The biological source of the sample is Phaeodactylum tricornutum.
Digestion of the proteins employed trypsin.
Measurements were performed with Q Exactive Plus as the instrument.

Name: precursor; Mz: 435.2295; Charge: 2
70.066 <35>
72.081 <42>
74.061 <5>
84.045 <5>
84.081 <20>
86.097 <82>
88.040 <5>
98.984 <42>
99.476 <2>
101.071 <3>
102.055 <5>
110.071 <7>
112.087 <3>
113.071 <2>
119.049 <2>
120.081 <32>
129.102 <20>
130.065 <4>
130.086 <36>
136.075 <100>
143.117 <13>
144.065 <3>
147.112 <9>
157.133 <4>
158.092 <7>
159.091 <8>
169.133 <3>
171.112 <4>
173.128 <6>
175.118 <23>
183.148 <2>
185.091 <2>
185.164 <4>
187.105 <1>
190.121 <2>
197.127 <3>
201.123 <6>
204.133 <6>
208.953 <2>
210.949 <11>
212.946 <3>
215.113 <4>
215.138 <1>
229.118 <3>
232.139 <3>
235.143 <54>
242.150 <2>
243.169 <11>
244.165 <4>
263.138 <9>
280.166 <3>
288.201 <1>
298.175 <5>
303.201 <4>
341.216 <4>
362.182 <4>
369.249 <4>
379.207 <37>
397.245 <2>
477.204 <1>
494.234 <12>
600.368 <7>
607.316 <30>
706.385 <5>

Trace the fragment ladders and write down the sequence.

With m/z 435.2295 and charge 2+, the precursor has a neutral mass of 868.444 Da.

y ladder as read from the C-terminus, with water plus a proton (19.018) as the base:
y1 175.118: +156.100 = R
y2 232.139: +57.021 = G
y3 379.207: +147.068 = F
y4 494.234: +115.027 = D
y5 607.316: +113.082 = L/I
y6 706.385: +99.069 = V
Last y -> MH+ (whole peptide): 163.07 = Y

The spectrum matches YVLDFGR, whose calculated mass is 868.444 Da. Telling L from I takes more than these masses.

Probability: 99%
Matched peaks:
72.081: imm(V)
86.097: imm(L/I)
88.040: imm(D)
112.087: imm(R-NH3)
120.081: imm(F)
136.075: imm(Y)
158.092: y1-NH3
175.118: y1
201.123: int(LD-CO)
215.113: y2-NH3
229.118: int(LD)
232.139: y2
235.143: a2
263.138: b2
362.182: y3-NH3
379.207: y3
477.204: y4-NH3
494.234: y4
607.316: y5
706.385: y6